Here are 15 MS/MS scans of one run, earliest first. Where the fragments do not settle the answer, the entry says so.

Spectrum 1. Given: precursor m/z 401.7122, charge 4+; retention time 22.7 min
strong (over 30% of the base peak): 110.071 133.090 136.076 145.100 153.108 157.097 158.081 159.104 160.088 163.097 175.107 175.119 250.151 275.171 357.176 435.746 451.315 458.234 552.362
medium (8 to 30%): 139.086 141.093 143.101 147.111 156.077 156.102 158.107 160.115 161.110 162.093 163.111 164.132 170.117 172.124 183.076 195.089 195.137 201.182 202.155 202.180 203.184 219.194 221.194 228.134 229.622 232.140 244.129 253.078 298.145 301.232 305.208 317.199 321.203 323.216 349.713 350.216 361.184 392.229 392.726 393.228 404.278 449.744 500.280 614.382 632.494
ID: [iTRAQ8plex]-VYHGHFTPEGR
Match confidence: leaning
Other candidates: none
What each peak is: 110.07 H immonium, 136.08 Y immonium, 175.12 y1, 229.62 y4^2, 232.14 y2, 361.18 y3, 404.28 b1, 449.74 b5^2, 458.23 y4

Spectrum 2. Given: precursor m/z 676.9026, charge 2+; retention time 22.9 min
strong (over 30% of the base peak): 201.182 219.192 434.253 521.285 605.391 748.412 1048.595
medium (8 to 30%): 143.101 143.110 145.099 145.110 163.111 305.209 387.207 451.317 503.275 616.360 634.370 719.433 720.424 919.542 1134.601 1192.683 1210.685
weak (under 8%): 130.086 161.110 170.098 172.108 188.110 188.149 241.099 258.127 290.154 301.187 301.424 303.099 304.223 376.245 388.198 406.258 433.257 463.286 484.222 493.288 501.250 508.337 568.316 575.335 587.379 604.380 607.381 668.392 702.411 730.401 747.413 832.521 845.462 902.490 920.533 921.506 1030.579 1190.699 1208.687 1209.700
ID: [iTRAQ8plex]-ESLNPGK[iTRAQ8plex]
Match confidence: fairly confident
Other candidates: none
Backbone bonds with an ion: 6 of 6
Order not fixed by the main ion series: none
What each peak is: 406.26 a1, 434.25 b1, 451.32 y1, 493.29 a2, 503.28 b2-H2O, 508.34 y2, 521.29 b2, 587.38 y3-H2O, 605.39 y3, 616.36 b3-H2O, 634.37 b3, 668.39 parent-NH3^2, 702.41 y4-NH3, 719.43 y4, 730.40 b4-H2O, 748.41 b4, 832.52 y5, 845.46 b5, 902.49 b6, 919.54 y6

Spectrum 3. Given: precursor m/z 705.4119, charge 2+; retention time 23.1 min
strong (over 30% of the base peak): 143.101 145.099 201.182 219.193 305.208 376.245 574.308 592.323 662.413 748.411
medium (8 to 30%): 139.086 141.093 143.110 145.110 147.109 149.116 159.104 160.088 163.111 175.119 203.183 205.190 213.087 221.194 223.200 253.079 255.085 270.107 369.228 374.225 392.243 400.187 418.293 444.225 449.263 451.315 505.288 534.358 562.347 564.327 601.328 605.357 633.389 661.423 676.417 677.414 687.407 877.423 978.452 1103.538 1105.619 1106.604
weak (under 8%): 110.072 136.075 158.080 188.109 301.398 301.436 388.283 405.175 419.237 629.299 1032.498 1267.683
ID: [iTRAQ8plex]-SGIADPGGK[iTRAQ8plex]
Match confidence: leaning
Other candidates: none
What each peak is: 270.11 internal-DPG, 305.21 cleaved tag, 392.24 b1, 449.26 b2, 451.32 y1, 534.36 a3, 562.35 b3, 633.39 b4, 662.41 y4, 748.41 b5

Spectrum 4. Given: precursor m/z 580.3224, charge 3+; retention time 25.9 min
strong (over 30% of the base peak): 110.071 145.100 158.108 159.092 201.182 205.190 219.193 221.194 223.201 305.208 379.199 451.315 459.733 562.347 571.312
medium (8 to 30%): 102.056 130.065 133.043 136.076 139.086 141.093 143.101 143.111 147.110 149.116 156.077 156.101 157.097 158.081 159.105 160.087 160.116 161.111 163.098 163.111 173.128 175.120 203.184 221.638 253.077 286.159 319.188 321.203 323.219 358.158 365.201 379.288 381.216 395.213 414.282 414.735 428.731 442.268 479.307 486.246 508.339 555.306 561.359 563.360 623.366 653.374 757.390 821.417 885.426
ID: [iTRAQ8plex]-SYPHELEQK[iTRAQ8plex]
Match confidence: doubtful
Other candidates: none
What each peak is: 102.06 E immonium, 110.07 H immonium, 136.08 Y immonium, 395.21 b4^2, 451.32 y1, 459.73 b5^2, 555.31 b2, 562.35 y2-NH3

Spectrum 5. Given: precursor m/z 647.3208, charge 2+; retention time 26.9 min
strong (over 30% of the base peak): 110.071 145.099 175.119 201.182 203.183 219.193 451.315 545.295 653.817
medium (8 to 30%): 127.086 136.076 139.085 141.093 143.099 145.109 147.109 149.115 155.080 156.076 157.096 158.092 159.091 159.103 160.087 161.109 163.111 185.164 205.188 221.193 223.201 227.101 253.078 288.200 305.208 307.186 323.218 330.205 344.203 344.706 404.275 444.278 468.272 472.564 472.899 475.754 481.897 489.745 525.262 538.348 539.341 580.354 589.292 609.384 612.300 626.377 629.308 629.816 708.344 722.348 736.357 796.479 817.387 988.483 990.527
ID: unassigned

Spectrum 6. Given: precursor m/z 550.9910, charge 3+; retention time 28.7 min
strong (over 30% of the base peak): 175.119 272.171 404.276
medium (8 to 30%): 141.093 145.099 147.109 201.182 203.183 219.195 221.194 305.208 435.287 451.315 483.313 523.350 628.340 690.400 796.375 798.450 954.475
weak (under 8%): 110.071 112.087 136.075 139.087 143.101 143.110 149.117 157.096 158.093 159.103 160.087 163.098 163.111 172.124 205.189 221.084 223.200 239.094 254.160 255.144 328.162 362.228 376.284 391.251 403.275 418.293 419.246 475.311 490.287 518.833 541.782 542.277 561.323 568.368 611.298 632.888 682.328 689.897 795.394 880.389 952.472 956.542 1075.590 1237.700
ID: [iTRAQ8plex]-IK[iTRAQ8plex]DAVEDPR
Match confidence: fairly confident
Other candidates: none
Backbone bonds with an ion: 7 of 8
Order not fixed by the main ion series: K2-D3
What each peak is: 112.09 R-NH3 immonium, 158.09 y1-NH3, 175.12 y1, 254.16 y2-H2O, 255.14 y2-NH3, 272.17 y2, 418.29 b1, 483.31 b3^2, 518.83 b4^2, 568.37 b5^2, 632.89 b6^2, 690.40 b7^2

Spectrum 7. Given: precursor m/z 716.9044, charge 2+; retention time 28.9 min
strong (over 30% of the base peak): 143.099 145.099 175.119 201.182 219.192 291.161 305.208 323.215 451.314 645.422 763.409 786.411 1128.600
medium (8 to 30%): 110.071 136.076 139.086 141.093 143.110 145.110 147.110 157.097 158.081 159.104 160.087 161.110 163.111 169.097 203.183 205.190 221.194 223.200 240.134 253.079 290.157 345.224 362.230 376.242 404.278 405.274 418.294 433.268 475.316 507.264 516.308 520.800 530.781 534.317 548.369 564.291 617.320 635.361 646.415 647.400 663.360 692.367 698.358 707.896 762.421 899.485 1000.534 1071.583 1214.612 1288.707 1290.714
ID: [iTRAQ8plex]-GATLPGASEGIR
Match confidence: leaning
Other candidates: none
What each peak is: 175.12 y1, 345.22 y3, 362.23 b1, 405.27 a2, 433.27 b2, 516.31 b3-H2O, 534.32 b3, 647.40 b4, 707.90 parent-H2O^2, 786.41 y8, 899.49 y9, 1000.53 y10, 1071.58 y11

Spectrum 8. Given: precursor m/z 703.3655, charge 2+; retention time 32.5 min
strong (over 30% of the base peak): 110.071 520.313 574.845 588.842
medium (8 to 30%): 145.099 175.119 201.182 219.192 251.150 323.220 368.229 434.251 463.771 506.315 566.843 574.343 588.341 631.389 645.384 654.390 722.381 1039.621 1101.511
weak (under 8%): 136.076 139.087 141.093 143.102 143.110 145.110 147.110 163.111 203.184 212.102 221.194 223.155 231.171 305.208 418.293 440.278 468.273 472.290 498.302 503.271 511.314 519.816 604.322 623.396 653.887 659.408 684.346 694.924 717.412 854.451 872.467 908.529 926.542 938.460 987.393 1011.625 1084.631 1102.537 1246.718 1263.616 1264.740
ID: [iTRAQ8plex]-YTDYSPISR
Match confidence: tentative
Other candidates: none
What each peak is: 136.08 Y immonium, 175.12 y1, 440.28 a1, 468.27 b1, 472.29 y4, 684.35 b3, 722.38 y6, 938.46 y8

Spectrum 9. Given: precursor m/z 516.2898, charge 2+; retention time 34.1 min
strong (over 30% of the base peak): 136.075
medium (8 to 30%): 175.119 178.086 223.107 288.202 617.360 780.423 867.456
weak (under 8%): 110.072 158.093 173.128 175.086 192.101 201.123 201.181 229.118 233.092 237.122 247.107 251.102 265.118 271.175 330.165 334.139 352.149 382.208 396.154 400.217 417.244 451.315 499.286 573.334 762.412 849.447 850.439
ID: unidentified

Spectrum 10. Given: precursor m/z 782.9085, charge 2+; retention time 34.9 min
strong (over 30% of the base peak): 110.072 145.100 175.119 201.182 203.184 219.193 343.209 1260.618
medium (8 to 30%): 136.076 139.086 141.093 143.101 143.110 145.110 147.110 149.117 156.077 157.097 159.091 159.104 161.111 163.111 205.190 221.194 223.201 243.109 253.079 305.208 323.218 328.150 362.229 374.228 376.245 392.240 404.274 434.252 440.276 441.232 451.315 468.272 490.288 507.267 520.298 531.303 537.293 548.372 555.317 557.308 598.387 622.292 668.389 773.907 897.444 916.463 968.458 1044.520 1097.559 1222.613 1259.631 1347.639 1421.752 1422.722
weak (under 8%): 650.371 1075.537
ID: [iTRAQ8plex]-YSLPQDVDPAR
Match confidence: doubtful
Other candidates: none
What each peak is: 136.08 Y immonium, 175.12 y1, 328.15 y6-NH3^2, 343.21 y3, 440.28 a1, 468.27 b1, 537.29 b2-H2O, 555.32 b2, 557.31 y5, 650.37 b3-H2O, 668.39 b3, 773.91 parent-H2O^2, 897.44 y8, 1097.56 y10, 1222.61 b8

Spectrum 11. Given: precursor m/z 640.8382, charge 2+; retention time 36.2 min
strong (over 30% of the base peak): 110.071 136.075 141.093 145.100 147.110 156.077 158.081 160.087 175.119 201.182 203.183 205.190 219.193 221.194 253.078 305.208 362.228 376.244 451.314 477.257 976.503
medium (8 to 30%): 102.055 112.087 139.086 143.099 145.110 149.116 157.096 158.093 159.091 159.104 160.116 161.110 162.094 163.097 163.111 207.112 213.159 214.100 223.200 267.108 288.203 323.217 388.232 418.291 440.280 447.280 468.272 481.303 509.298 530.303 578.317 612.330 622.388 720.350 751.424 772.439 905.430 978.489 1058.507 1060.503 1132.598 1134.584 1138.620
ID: [iTRAQ8plex]-AAMWEGGVR
Match confidence: tentative
Other candidates: none
What each peak is: 102.06 E immonium, 112.09 R-NH3 immonium, 158.09 y1-NH3, 159.09 W immonium, 175.12 y1, 305.21 cleaved tag, 376.24 b1, 388.23 y4, 447.28 b2, 578.32 b3, 905.43 y8

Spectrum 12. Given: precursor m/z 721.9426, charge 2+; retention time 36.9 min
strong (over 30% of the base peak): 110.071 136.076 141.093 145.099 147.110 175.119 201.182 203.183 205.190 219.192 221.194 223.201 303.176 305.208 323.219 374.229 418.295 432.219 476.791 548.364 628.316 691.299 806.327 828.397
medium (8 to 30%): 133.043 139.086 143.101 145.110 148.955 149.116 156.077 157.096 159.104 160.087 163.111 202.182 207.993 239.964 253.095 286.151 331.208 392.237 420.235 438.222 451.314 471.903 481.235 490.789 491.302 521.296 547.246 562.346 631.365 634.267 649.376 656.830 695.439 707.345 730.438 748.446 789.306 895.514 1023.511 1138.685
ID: [iTRAQ8plex]-SVASVFPK[iTRAQ8plex]
Match confidence: fairly confident
Other candidates: none
Backbone bonds with an ion: 7 of 7
Order not fixed by the main ion series: none
What each peak is: 305.21 cleaved tag, 392.24 b1, 451.31 y1, 476.79 y6^2, 548.36 y2, 562.35 b3, 631.37 b4-H2O, 649.38 b4, 695.44 y3, 730.44 b5-H2O, 748.45 b5, 895.51 b6

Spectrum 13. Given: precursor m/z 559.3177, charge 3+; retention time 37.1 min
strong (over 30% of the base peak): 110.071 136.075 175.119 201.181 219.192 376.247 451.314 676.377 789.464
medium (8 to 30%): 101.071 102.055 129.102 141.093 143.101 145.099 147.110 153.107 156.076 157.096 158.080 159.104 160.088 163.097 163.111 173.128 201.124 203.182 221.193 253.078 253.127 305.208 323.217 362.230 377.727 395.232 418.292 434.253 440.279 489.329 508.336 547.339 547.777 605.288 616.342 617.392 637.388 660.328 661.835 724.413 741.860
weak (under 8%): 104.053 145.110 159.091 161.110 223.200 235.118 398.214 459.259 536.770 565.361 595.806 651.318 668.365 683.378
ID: [iTRAQ8plex]-ELELYSEGK[iTRAQ8plex]
Match confidence: confident
Other candidates: none
Backbone bonds with an ion: 8 of 8
Order not fixed by the main ion series: none
What each peak is: 102.06 E immonium, 136.08 Y immonium, 434.25 b1, 451.31 y1, 508.34 y2, 547.34 b2, 637.39 y3, 676.38 b3, 724.41 y4, 789.46 b4

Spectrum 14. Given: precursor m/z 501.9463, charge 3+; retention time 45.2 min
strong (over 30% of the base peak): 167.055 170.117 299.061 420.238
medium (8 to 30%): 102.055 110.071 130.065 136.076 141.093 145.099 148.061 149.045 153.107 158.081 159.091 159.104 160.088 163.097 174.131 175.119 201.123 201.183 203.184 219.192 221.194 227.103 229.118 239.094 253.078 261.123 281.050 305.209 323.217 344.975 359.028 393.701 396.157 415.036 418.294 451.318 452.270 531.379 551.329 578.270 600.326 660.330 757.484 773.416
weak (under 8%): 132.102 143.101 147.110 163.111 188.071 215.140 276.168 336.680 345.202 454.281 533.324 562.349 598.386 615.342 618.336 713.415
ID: [iTRAQ8plex]-DPTILNELER
Match confidence: leaning
Other candidates: none
What each peak is: 102.06 E immonium, 175.12 y1, 420.24 b1, 600.33 b3-H2O, 618.34 b3, 660.33 y5, 713.42 b4-H2O, 773.42 y6

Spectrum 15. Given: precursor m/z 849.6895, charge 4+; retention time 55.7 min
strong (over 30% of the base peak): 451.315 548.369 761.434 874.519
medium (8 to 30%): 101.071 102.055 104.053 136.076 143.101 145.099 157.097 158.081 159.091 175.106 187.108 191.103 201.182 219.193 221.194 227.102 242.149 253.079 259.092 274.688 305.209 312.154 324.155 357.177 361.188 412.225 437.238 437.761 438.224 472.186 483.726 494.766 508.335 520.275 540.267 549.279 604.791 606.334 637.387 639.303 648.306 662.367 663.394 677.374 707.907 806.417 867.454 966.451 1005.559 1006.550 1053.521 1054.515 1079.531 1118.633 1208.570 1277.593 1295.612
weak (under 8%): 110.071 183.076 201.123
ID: [iTRAQ8plex]-EDLVIMLQNDDMEMPPEITTLDPK[iTRAQ8plex]
Match confidence: fairly confident
Other candidates: none
Backbone bonds with an ion: 10 of 23
Order not fixed by the main ion series: E1-D2, Q8-M14, P15-L21
What each peak is: 101.07 Q immonium, 102.06 E immonium, 104.05 M immonium, 274.69 y2^2, 305.21 cleaved tag, 324.16 internal-PPE, 437.24 internal-PPEI, 451.32 y1, 548.37 y2, 549.28 b2, 662.37 b3, 663.39 y3, 707.91 y10^2, 761.43 b4, 874.52 b5, 1005.56 b6, 1118.63 b7

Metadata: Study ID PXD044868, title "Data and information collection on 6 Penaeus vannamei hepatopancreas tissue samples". Sampled organism(s): Penaeus vannamei. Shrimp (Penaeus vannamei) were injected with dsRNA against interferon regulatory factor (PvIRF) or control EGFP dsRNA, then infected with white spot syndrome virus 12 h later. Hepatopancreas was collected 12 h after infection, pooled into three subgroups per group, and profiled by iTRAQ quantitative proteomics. Sample details: material: hepatopancreas; treatment: white spot syndrome virus infection; time: 12 h post infection. The protein sample was treated with trypsin for digestion. Instrument of acquisition: Q Exactive HF.